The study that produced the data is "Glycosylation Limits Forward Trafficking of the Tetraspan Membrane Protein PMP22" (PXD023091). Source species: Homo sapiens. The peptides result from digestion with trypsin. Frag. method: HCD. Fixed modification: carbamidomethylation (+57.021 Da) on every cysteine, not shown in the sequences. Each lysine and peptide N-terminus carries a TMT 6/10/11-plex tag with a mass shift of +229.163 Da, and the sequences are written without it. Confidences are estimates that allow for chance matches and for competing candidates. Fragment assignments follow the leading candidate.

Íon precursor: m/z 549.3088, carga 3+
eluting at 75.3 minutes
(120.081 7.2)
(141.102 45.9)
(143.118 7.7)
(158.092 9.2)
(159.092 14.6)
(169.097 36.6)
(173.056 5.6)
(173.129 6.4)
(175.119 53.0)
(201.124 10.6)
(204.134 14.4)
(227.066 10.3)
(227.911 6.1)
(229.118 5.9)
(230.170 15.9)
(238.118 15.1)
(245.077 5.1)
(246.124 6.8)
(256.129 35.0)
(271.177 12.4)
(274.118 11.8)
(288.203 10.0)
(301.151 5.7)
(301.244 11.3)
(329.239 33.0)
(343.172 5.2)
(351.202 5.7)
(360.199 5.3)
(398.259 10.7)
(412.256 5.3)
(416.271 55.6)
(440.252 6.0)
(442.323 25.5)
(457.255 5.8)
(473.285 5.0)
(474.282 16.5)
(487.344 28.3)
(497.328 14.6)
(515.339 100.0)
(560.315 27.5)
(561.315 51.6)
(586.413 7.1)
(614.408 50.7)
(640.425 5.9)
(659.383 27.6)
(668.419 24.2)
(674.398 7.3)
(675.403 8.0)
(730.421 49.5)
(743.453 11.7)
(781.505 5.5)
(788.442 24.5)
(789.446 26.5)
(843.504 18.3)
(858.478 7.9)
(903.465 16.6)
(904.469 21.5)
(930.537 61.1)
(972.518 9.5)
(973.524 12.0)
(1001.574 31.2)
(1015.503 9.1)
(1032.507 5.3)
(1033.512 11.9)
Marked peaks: y1 +R (175.119), y2 +L (288.203), y3 +W (474.282), y4 +S (561.315), y5 +L (674.398), y7 +GG (788.442), y8 +D (903.465), y9 +E (1032.507), b1 +V (329.239), b2 +S (416.271), b3 +V (515.339), b4 +V (614.408), b5 +E (743.453), b6 +D (858.478), b8 +GG (972.518), y1-NH3 (158.092), y2-NH3 (271.177), y3-NH3 (457.255), b2-H2O (398.259), b3-H2O (497.328), a1 (301.244), a3 (487.344), a4 (586.413), int DG (173.056), int LS-CO (173.129), int LS (201.124), int ED-H2O (227.066), int VE (229.118), int ED (245.077), int SW-CO (246.124), int SW (274.118), immonium W (159.092), intact tag (230.170)
Plausible peptides:
1. VSVVEDGGLSWLR (0.99)
Mods: only the fixed ones
Molecular formula: C71[13C]4H121N18[15N]O22
Calculated mass: 1644.9038 Da
Precursor error: +0.5 ppm
Bonds covered: 11 of 12
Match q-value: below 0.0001